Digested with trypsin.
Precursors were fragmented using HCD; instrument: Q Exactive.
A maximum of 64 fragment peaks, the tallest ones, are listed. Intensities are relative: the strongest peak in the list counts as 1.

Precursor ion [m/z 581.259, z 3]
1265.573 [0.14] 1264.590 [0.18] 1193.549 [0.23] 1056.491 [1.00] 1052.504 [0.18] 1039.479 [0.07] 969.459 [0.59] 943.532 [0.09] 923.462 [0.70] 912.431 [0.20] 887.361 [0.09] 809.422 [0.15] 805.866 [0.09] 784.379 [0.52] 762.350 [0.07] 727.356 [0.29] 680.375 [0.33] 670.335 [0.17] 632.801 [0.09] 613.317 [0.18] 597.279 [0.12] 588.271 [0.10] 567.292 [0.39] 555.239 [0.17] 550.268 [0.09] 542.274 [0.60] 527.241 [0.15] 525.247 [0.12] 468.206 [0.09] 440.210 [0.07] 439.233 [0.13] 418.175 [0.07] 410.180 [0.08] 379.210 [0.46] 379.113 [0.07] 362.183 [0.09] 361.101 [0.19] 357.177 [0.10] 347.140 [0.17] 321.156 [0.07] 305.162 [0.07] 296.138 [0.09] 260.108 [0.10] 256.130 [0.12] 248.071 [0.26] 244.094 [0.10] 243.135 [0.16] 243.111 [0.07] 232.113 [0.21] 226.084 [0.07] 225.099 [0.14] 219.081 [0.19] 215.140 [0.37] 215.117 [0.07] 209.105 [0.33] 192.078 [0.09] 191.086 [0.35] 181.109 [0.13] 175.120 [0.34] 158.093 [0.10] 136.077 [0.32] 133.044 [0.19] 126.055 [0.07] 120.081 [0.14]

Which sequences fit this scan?
MSC(+57.02)VAHSGGAGGGAYGFR (99%)

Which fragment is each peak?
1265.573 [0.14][?] 1264.590 [0.18][y14] 1193.549 [0.23][y13] 1056.491 [1.00][y12] 1052.504 [0.18][?] 1039.479 [0.07][?] 969.459 [0.59][y11] 943.532 [0.09][?] 923.462 [0.70][?] 912.431 [0.20][y10] 887.361 [0.09][b9] 809.422 [0.15][?] 805.866 [0.09][y17(2+)] 784.379 [0.52][y8] 762.350 [0.07][y16(2+)] 727.356 [0.29][y7] 680.375 [0.33][?] 670.335 [0.17][y6] 632.801 [0.09][y14(2+)] 613.317 [0.18][y5] 597.279 [0.12][y13(2+)] 588.271 [0.10][y13-H2O(2+)] 567.292 [0.39][?] 555.239 [0.17][?] 550.268 [0.09][?] 542.274 [0.60][y4] 527.241 [0.15][?] 525.247 [0.12][y4-NH3] 468.206 [0.09][int. C(+57.02)VAH] 440.210 [0.07][?] 439.233 [0.13][?] 418.175 [0.07][int. SC(+57.02)VA] 410.180 [0.08][?] 379.210 [0.46][y3] 379.113 [0.07][b3] 362.183 [0.09][y3-NH3] 361.101 [0.19][b3-H2O] 357.177 [0.10][?] 347.140 [0.17][int. SC(+57.02)V] 321.156 [0.07][?] 305.162 [0.07][y2-NH3] 296.138 [0.09][int. AHS] 260.108 [0.10][int. C(+57.02)V] 256.130 [0.12][?] 248.071 [0.26][int. SC(+57.02)] 244.094 [0.10][?] 243.135 [0.16][?] 243.111 [0.07][int. GGAG] 232.113 [0.21][int. C(+57.02)V-CO] 226.084 [0.07][?] 225.099 [0.14][int. HS] 219.081 [0.19][b2] 215.140 [0.37][?] 215.117 [0.07][?] 209.105 [0.33][int. AH] 192.078 [0.09][?] 191.086 [0.35][a2] 181.109 [0.13][int. AH-CO] 175.120 [0.34][y1] 158.093 [0.10][y1-NH3] 136.077 [0.32][Imm-Y] 133.044 [0.19][Imm-C(cam)] 126.055 [0.07][?] 120.081 [0.14][Imm-F]

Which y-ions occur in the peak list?
y1, y3, y4, y5, y6, y7, y8, y10, y11, y12, y13, y14, y16 and y17.